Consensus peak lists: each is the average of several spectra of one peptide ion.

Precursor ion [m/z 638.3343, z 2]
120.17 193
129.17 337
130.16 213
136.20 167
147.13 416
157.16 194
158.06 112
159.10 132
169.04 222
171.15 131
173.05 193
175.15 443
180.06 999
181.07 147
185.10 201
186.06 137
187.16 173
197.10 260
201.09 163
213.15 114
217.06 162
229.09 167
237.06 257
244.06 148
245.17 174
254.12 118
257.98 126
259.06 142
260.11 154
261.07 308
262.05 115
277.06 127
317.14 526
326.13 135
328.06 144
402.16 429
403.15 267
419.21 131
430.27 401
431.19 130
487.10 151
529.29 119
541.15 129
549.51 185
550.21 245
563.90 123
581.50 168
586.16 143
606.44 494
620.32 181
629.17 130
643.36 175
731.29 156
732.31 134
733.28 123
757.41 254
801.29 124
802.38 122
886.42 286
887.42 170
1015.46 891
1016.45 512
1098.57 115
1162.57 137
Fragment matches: y9 = 1015.46 | y3 = 317.14 | y1 = 147.13 | y4 = 430.27 | y1-H2O = 129.17 | b2 = 261.07 | y8 = 886.42 | y7 = 757.41 | y6 = 643.36 | y8 isotope = 887.42 | y2 = 260.11 | y10 = 1162.57 | p-H2O++ = 629.17 | y4 isotope = 431.19 | y5 = 529.29
Plausible peptides:
- IM(ox)EENNVIGLK (0.99)
Formula: C54H94N14O19S
Calculated monoisotopic mass: 1274.6540 Da
Order taken from the database: none

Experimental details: The specimen is from Zea mays. Dissociation method: HCD. Fragment masses are of low resolution, good to about 0.5 m/z.